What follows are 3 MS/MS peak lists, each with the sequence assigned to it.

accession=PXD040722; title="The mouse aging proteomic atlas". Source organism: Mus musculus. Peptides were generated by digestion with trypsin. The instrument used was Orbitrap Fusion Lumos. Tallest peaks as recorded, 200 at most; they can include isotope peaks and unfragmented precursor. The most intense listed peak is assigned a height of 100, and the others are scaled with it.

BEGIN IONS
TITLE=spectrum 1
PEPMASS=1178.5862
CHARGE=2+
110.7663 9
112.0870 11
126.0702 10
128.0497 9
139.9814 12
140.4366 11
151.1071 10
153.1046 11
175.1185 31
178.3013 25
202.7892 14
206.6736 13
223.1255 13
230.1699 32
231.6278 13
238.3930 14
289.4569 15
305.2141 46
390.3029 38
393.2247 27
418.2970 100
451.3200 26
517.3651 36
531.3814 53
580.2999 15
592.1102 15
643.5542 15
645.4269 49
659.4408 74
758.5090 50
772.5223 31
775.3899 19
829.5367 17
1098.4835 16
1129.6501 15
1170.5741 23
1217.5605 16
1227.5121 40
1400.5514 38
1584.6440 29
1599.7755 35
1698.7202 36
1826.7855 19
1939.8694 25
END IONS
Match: [+304.2071]-LLQLGQGDELC[+45.9877]GQEEAFR, probable
From protein: Nitric oxide synthase 3 (Nos3, P70313) | Location: 678-695
Assignments: 175.1185 y1; 393.2247 y3; 1227.5121 y10; 1584.6440 y14; 418.2970 b1; 531.3814 b2; 659.4408 b3; 772.5223 b4; 829.5367 b5; 1129.6501 b8; 390.3029 a1; 112.0870 imm R-NH3; 305.2141 intact tag

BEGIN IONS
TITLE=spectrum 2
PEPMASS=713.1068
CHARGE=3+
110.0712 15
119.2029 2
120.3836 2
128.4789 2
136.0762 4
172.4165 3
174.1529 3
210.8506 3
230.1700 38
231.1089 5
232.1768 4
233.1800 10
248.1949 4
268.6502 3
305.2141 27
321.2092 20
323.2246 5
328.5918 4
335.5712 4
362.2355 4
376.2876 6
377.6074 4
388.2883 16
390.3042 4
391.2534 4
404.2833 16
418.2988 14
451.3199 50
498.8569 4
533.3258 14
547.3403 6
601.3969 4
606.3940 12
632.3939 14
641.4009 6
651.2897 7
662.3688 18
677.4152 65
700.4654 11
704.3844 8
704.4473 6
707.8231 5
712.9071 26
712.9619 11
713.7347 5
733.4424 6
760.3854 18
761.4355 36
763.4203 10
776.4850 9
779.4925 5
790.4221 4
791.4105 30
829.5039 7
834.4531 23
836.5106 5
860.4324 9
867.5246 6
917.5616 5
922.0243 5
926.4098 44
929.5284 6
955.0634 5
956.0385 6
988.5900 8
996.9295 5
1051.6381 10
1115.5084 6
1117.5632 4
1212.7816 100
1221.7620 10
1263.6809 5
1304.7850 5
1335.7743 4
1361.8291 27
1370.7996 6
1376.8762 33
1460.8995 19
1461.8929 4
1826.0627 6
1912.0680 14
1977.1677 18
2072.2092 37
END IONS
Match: [+304.2071]-VEVEPAK[+304.2071]VPEK[+304.2071], confident
Error: +0.5 ppm | Bond coverage: 8 of 10 | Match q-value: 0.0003 | From protein: Titin (Ttn, A2ASS6) | Location: 10425-10435
Assignments: 451.3199 y1; 677.4152 y3; 776.4850 y4; 1376.8762 y7; 867.5246 y10++; 404.2833 b1; 533.3258 b2; 632.3939 b3; 761.4355 b4; 929.5284 b6; 1361.8291 b7; 1460.8995 b8; 376.2876 a1; 733.4424 a4; 601.3969 int. PAK[+304.2071]; 700.4654 int. PAK[+304.2071]V; 305.2141 intact tag; 1461.8929 b8 iso1

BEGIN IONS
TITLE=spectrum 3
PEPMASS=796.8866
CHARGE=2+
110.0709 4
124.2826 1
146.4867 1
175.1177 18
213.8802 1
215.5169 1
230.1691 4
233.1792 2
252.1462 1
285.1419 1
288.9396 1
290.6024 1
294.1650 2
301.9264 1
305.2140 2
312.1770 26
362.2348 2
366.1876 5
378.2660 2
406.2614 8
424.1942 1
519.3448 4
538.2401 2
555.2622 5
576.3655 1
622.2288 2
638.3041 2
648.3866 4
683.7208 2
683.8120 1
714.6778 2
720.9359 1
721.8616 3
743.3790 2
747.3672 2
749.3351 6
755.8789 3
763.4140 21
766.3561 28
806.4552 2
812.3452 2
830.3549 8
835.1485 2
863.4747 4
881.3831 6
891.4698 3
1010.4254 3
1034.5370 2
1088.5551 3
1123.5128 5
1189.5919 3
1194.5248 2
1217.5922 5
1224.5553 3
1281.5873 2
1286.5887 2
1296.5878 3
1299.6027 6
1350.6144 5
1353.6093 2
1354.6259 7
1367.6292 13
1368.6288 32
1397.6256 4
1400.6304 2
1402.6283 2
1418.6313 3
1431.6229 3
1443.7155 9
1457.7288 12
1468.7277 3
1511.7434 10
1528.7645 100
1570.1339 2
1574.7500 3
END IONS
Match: [+304.2071]-TLEDQM[+15.9949]NEHR, confident
Error: +0.1 ppm | Bond coverage: 8 of 9 | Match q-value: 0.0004 | From protein: Myosin-7 (Myh7, Q91Z83) | Location: 1251-1260
Assignments: 175.1177 y1; 312.1770 y2; 555.2622 y4; 830.3549 y6; 406.2614 b1; 519.3448 b2; 648.3866 b3; 763.4140 b4; 891.4698 b5; 1281.5873 b8; 294.1650 y2-H2O; 424.1942 y3-NH3; 538.2401 y4-NH3; 766.3561 y6-CH4SO; 812.3452 y6-H2O; 881.3831 y7-CH4SO; 1010.4254 y8-CH4SO; 1123.5128 y9-CH4SO; 1088.5551 b7-CH4SO; 1217.5922 b8-CH4SO; 1400.6304 b9-H2O; 378.2660 a1; 863.4747 a5; 110.0709 imm H; 305.2140 intact tag